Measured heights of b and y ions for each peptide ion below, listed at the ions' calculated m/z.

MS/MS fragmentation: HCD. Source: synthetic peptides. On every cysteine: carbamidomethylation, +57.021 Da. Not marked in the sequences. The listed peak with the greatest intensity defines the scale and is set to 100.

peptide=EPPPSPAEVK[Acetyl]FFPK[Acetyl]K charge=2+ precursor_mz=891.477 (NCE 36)
147.113 = 7% <y1>,
227.103 = 14% <b2>,
317.218 = 23% <y2>,
324.155 = 6% <b3>,
414.271 = 100% <y3>,
561.340 = 24% <y4>,
637.861 = 6% <y10++>,
708.408 = 10% <y5>,
729.903 = 2% <y12++>,
778.430 = 17% <y13++>,
826.956 = 2% <y14++>,
878.513 = 13% <y6>,
977.582 = 8% <y7>,
1106.625 = 6% <y8>,
1177.662 = 3% <y9>,
1274.714 = 16% <y10>,
1361.746 = 5% <y11>,
1458.799 = 8% <y12>,
1555.852 = 9% <y13>

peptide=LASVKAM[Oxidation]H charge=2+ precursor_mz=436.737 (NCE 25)
156.077 = 33% <y1>,
185.128 = 51% <b2>,
272.160 = 12% <b3>,
344.676 = 77% <y6++>,
374.149 = 8% <y3>,
380.195 = 70% <y7++>,
502.244 = 26% <y4>,
601.313 = 22% <y5>,
688.345 = 100% <y6>,
717.396 = 10% <b7>,
759.382 = 29% <y7>

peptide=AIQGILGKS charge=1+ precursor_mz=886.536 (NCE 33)
185.128 = 7% <b2>,
234.145 = 12% <y2>,
291.166 = 15% <y3>,
313.187 = 14% <b3>,
370.208 = 100% <b4>,
404.250 = 34% <y4>,
483.293 = 49% <b5>,
517.334 = 6% <y5>,
574.356 = 20% <y6>,
596.377 = 10% <b6>,
653.398 = 6% <b7>,
702.414 = 8% <y7>,
781.493 = 4% <b8>

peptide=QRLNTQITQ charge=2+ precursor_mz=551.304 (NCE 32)
147.076 = 79% <y1>,
248.124 = 95% <y2>,
285.167 = 6% <b2>,
307.174 = 8% <b5++>,
371.204 = 13% <b6++>,
398.251 = 4% <b3>,
478.270 = 14% <b8++>,
512.294 = 12% <b4>,
613.342 = 15% <b5>,
741.400 = 100% <b6>,
854.484 = 71% <b7>,
955.532 = 37% <b8>

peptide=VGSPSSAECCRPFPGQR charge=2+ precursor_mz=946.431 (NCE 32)
157.097 = 26% <b2>,
175.119 = 94% <y1>,
244.129 = 15% <b3>,
341.182 = 9% <b4>,
457.252 = 76% <y4>,
509.256 = 10% <y8++>,
589.271 = 61% <y9++>,
689.311 = 11% <y11++>,
701.373 = 100% <y6>,
715.326 = 9% <b8>,
732.827 = 12% <y12++>,
795.345 = 15% <b15++>,
824.870 = 49% <y14++>,
868.386 = 22% <y15++>,
896.896 = 12% <y16++>,
1191.488 = 27% <b11>,
1435.609 = 16% <b13>,
1717.742 = 14% <b16>,
1735.764 = 10% <y15>

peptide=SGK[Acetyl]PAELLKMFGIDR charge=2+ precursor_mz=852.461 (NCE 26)
175.119 = 8% <y1>,
315.166 = 39% <b3>,
460.251 = 4% <y4>,
483.256 = 2% <b5>,
607.320 = 9% <y5>,
612.299 = 8% <b6>,
695.382 = 100% <y12++>,
725.383 = 8% <b7>,
738.360 = 13% <y6>,
780.434 = 16% <y13++>,
808.945 = 2% <y14++>,
838.467 = 6% <b8>,
866.455 = 15% <y7>,
979.539 = 11% <y8>,
1092.623 = 15% <y9>,
1097.602 = 3% <b10>,
1221.666 = 7% <y10>,
1244.671 = 2% <b11>,
1292.703 = 3% <y11>,
1389.756 = 58% <y12>,
1529.803 = 7% <b14>

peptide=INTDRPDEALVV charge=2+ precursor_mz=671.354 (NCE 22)
118.086 = 3% <y1>,
217.155 = 49% <y2>,
228.134 = 5% <b2>,
330.239 = 2% <y3>,
506.738 = 39% <b9++>,
563.280 = 100% <b10++>,
600.310 = 2% <b5>,
612.815 = 81% <b11++>,
812.390 = 1% <b7>,
941.432 = 2% <b8>,
1012.469 = 25% <b9>,
1114.574 = 3% <y10>,
1125.553 = 66% <b10>,
1224.622 = 4% <b11>

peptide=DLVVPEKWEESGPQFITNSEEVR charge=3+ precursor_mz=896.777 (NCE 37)
175.119 = 15% <y1>,
229.118 = 100% <b2>,
274.187 = 18% <y2>,
328.187 = 61% <b3>,
403.230 = 7% <y3>,
427.255 = 3% <b4>,
532.273 = 5% <y4>,
619.305 = 11% <y5>,
733.348 = 17% <y6>,
834.395 = 58% <y7>,
947.479 = 36% <y8>,
1018.490 = 2% <y17++>,
1094.548 = 29% <y9>,
1096.567 = 5% <b9>,
1131.537 = 3% <y19++>,
1222.606 = 4% <y10>,
1319.659 = 8% <y11>,
1376.680 = 6% <y12>,
1463.713 = 6% <y13>,
1592.755 = 3% <y14>,
1721.798 = 3% <y15>,
1907.877 = 3% <y16>

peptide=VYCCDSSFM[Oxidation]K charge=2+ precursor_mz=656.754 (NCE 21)
147.113 = 5% <y1>,
263.139 = 37% <b2>,
294.148 = 5% <y2>,
423.170 = 22% <b3>,
441.217 = 5% <y3>,
525.688 = 100% <y8++>,
528.249 = 6% <y4>,
583.200 = 2% <b4>,
607.220 = 54% <y9++>,
615.281 = 9% <y5>,
698.227 = 4% <b5>,
730.308 = 11% <y6>,
785.259 = 1% <b6>,
890.338 = 40% <y7>,
1050.369 = 89% <y8>,
1166.395 = 4% <b9>,
1213.432 = 6% <y9>

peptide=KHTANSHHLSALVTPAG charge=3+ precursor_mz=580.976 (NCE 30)
147.076 = 2% <y2>,
244.129 = 100% <y3>,
266.161 = 4% <b2>,
345.177 = 10% <y4>,
367.209 = 1% <b3>,
457.223 = 4% <b8++>,
513.765 = 6% <b9++>,
557.281 = 5% <b10++>,
592.800 = 29% <b11++>,
649.342 = 52% <b12++>,
698.876 = 38% <b13++>,
749.400 = 37% <b14++>,
776.380 = 2% <b7>,
913.439 = 1% <b8>,
1026.523 = 1% <b9>

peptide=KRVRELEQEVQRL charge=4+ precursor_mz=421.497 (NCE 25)
132.102 = 12% <y1>,
208.634 = 2% <y3++>,
258.169 = 5% <y4++>,
288.203 = 7% <y2>,
304.519 = 2% <b7+++>,
347.205 = 10% <b8+++>,
390.219 = 20% <b9+++>,
391.753 = 2% <b6++>,
416.262 = 90% <y3>,
423.242 = 1% <b10+++>,
456.275 = 25% <b7++>,
515.330 = 30% <y4>,
517.962 = 1% <b12+++>,
520.304 = 47% <b8++>,
584.825 = 100% <b9++>,
634.359 = 3% <b10++>,
644.373 = 8% <y5>